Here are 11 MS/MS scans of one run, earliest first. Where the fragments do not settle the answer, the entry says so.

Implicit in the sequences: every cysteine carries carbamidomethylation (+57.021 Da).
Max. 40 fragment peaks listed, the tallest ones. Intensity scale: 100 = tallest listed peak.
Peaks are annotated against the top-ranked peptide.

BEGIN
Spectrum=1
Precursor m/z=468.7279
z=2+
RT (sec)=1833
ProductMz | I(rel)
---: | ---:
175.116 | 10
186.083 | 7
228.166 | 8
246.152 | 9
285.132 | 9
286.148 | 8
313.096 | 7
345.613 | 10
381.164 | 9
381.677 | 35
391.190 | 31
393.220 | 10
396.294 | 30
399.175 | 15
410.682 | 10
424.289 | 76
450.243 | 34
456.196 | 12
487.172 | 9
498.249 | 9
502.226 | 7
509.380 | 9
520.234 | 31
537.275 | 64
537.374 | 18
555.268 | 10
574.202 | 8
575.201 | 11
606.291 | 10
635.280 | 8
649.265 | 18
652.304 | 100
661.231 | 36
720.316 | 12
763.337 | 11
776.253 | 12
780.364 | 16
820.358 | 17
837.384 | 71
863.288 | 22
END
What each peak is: 175.12: y1 | 246.15: y2 | 393.22: y3 | 450.24: y4 | 537.28: y5 | 652.30: y6 | 780.36: y7 | 837.38: y8 | 635.28: y6-NH3 | 763.34: y7-NH3 | 381.68: y7-H2O^2+ | 820.36: y8-NH3 | 410.68: y8-NH3^2+
Matches: {"VGQN[Deamidated]SGFAR": "secure"}
Modifications: deamidation on N4
Formula: C39H61N13O14
Theoretical neutral mass: 935.4461 Da
Backbone bonds with an ion: 8 of 8
Species: Pseudomonas phage

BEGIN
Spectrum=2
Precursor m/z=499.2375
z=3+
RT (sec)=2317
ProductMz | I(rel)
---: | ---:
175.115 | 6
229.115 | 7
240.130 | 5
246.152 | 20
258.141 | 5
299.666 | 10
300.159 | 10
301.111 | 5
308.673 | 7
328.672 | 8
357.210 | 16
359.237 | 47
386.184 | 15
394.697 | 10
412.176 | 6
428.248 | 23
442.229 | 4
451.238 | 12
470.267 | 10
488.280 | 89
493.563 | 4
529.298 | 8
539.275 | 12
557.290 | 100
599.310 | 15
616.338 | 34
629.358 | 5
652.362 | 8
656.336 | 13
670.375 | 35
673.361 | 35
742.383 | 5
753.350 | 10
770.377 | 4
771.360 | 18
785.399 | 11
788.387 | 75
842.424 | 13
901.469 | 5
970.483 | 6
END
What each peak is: none
Matches: not identified

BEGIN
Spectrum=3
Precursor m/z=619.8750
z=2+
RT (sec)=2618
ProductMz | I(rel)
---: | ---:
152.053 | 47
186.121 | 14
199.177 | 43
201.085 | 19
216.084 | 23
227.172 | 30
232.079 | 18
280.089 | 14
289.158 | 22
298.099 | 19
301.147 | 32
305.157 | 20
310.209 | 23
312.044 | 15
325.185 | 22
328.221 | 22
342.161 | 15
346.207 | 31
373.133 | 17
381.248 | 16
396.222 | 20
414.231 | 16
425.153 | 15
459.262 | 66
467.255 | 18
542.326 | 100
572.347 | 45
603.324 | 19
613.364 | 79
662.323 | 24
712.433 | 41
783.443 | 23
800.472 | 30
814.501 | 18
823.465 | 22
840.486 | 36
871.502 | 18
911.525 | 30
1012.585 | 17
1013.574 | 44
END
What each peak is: 346.21: y3 | 542.33: y5 | 613.36: y6 | 712.43: y7 | 840.49: y8 | 911.53: y9 | 227.17: b2 | 328.22: b3 | 823.47: y8-NH3 | 310.21: b3-H2O | 381.25: b4-H2O | 199.18: a2 | 301.15: TAQ internal | 325.19: PVQ internal | 396.22: QVAP internal | 414.23: ITAQ internal
Matches: {"LITAQVAPVQAK": "secure"}
Modifications: none
Formula: C56H99N15O16
Theoretical neutral mass: 1237.7394 Da
Backbone bonds with an ion: 7 of 11
Species: Pseudomonas phage

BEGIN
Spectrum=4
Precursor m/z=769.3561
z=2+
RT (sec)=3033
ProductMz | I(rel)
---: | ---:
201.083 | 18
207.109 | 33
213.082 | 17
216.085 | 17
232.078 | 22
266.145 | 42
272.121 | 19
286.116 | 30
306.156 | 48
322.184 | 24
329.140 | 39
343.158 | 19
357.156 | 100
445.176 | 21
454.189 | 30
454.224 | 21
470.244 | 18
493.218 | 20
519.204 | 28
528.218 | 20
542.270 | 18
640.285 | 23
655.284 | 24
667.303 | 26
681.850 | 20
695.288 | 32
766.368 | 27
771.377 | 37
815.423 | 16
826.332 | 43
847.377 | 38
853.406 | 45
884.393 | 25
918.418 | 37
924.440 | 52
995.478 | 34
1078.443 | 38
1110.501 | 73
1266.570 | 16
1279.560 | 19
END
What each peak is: 322.18: y2 | 667.30: y5 | 766.37: y6 | 853.41: y7 | 924.44: y8 | 995.48: y9 | 1110.50: y10 | 1266.57: y12 | 201.08: b2 | 272.12: b3 | 329.14: b4 | 343.16: AGVD internal
Matches: {"AEAGVDAASVSEEFR": "secure"}
Modifications: none
Formula: C64H100N18O26
Theoretical neutral mass: 1536.7056 Da
Backbone bonds with an ion: 10 of 14
Species: Gallus gallus

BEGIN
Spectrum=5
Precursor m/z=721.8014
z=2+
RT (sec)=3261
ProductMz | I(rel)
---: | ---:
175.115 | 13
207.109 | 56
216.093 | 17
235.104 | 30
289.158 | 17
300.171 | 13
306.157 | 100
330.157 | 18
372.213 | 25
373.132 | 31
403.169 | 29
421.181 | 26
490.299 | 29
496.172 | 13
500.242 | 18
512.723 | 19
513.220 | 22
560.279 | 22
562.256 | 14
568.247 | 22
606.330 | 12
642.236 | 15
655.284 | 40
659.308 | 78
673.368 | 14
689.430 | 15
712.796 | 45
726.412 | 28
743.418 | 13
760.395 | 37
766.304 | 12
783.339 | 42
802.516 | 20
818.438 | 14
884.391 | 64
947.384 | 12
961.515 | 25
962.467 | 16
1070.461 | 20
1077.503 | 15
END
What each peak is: 175.12: y1 | 306.16: y2 | 421.18: y3 | 568.25: y4 | 655.28: y5 | 783.34: y6 | 884.39: y7 | 1070.46: y8 | 373.13: b3 | 403.17: y3-H2O | 766.30: y6-NH3 | 642.24: b5-H2O | 216.09: a2 | 712.80: precursor-H2O^2+ | 235.10: SF internal
Matches: {"QDEWTQSFDMR": "secure"}
Modifications: none
Formula: C61H87N17O22S
Theoretical neutral mass: 1441.5932 Da
Backbone bonds with an ion: 8 of 10
Species: Pseudomonas phage

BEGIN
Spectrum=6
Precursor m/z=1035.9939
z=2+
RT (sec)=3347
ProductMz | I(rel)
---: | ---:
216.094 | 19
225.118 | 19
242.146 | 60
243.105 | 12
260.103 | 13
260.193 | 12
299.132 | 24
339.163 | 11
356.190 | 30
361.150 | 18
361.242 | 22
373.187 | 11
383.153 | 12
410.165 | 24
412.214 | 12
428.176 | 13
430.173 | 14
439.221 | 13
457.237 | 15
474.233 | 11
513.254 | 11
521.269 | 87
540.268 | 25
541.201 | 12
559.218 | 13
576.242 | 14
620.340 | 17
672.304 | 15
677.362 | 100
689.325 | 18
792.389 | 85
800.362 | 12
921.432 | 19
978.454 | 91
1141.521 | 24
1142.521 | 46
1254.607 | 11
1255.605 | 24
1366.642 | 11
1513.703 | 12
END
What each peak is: 260.19: y2 | 361.24: y3 | 521.27: y4 | 620.34: y5 | 677.36: y6 | 792.39: y7 | 921.43: y8 | 978.45: y9 | 1141.52: y10 | 1254.61: y11 | 1513.70: y13 | 242.15: b2 | 356.19: b3 | 457.24: b4 | 689.33: b6 | 339.16: b3-NH3 | 439.22: b4-H2O | 540.27: b5-H2O | 672.30: b6-NH3 | 800.36: b7-NH3 | 260.10: MQ internal | 361.15: TMQ internal | 373.19: MQL internal | 474.23: TMQL internal
Matches: {"LQNTTMQLYGEN[Deamidated]GVCTLK": "secure"}
Modifications: deamidation on N12
Formula: C87H143N23O31S2
Theoretical neutral mass: 2069.9762 Da
Backbone bonds with an ion: 15 of 17
Species: Pseudomonas phage

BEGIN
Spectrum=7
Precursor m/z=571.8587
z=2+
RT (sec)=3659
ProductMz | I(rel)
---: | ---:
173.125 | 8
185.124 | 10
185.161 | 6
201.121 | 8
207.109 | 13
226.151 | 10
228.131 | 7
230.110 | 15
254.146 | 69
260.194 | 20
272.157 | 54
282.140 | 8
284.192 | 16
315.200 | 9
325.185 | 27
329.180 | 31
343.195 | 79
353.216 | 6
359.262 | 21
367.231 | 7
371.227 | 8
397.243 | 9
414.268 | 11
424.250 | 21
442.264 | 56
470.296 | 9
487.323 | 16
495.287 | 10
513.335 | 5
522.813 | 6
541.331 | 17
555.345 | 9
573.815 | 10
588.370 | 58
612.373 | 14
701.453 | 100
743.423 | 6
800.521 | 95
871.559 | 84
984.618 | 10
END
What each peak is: 260.19: y2 | 359.26: y3 | 487.32: y4 | 588.37: y5 | 701.45: y6 | 800.52: y7 | 871.56: y8 | 272.16: b3 | 343.20: b4 | 442.26: b5 | 555.35: b6 | 470.30: y4-NH3 | 254.15: b3-H2O | 325.19: b4-H2O | 424.25: b5-H2O | 315.20: a4 | 414.27: a5 | 201.12: SL internal | 228.13: QV internal | 329.18: TQV internal | 371.23: SLAV internal
Matches: {"ASLAVLTQVIK": "secure"}
Modifications: none
Formula: C52H95N13O15
Theoretical neutral mass: 1141.7071 Da
Backbone bonds with an ion: 7 of 10
Species: Pseudomonas phage

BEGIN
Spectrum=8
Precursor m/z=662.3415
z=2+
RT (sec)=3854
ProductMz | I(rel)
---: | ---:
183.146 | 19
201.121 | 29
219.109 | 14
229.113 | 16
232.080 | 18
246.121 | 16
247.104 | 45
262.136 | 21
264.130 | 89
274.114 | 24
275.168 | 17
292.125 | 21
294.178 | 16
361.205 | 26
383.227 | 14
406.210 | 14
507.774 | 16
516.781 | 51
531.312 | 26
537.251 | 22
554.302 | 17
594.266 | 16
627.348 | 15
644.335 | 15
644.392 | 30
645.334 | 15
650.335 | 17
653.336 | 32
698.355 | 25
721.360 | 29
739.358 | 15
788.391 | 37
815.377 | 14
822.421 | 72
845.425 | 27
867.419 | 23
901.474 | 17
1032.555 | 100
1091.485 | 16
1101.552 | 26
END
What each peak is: 275.17: y3 | 406.21: y4 | 537.25: y5 | 650.34: y6 | 822.42: y8 | 1032.56: y10 | 516.78: y10^2+ | 292.13: b2 | 201.12: y2-NH3 | 507.77: y10-H2O^2+ | 274.11: b2-H2O | 264.13: a2 | 653.34: precursor-H2O^2+ | 383.23: PLTA internal | 627.35: PLTALM internal
Matches: {"QYPLTALMMGAK": "secure"}
Modifications: none
Formula: C59H98N14O16S2
Theoretical neutral mass: 1322.6727 Da
Backbone bonds with an ion: 6 of 11
Species: Pseudomonas phage

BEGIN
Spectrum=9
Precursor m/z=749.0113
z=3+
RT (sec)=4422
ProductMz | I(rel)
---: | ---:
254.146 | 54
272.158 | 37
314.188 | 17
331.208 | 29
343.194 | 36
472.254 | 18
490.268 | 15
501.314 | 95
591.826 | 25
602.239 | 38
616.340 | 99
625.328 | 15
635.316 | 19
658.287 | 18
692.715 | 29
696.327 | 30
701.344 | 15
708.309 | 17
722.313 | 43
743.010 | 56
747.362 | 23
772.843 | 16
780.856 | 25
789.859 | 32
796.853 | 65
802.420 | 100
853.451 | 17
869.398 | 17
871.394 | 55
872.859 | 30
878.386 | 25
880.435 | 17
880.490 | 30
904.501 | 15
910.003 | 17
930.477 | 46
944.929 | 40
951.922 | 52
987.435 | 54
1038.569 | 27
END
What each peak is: 331.21: y3 | 501.31: y5 | 616.34: y6 | 802.42: y7 | 930.48: y8 | 796.85: y14^2+ | 878.39: y15^2+ | 951.92: y16^2+ | 987.44: y17^2+ | 272.16: b3 | 343.19: b4 | 490.27: b5 | 254.15: b3-H2O | 472.25: b5-H2O | 635.32: b6-H2O | 743.01: precursor-H2O^3+
Matches: {"GTLAFYPDSPDLQWDGLGVR with a calcium ion in place of two protons (+37.947 Da); the site is not settled": "uncertain"}

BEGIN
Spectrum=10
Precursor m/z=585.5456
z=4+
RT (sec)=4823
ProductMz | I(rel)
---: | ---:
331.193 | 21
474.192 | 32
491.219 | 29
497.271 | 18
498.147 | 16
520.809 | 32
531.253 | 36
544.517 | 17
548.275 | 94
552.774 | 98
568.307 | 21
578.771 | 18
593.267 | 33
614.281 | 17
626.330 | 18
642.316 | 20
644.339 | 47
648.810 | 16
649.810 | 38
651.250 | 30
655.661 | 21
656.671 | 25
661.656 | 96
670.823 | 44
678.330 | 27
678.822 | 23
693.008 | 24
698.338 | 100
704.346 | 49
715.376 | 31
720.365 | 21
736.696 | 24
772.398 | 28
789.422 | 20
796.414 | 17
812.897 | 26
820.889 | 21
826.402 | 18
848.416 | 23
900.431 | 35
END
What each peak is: none
Matches: no confident match

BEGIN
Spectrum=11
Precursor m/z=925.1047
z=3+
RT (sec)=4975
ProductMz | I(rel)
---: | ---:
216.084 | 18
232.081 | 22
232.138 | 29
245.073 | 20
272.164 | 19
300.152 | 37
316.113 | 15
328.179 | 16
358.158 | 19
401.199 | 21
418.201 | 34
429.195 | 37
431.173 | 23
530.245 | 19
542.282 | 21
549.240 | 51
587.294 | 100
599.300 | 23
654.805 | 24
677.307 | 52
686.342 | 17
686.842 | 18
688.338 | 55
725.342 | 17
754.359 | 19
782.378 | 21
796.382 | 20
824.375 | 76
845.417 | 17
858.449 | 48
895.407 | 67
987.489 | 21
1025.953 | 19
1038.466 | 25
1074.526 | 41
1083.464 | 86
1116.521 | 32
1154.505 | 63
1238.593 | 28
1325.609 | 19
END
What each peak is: none
Matches: none found

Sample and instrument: organism=Pseudomonas phage LUZ19. Proteomic characterisation of purified virions of the lytic Pseudomonas aeruginosa phage LUZ19, done alongside cryo-electron microscopy of the virion structure and cryo-electron tomography of its attachment to host cells. A single sample was analysed to identify the virion proteins. Enzyme: trypsin. The mass spectrometer used for acquisition was impact II.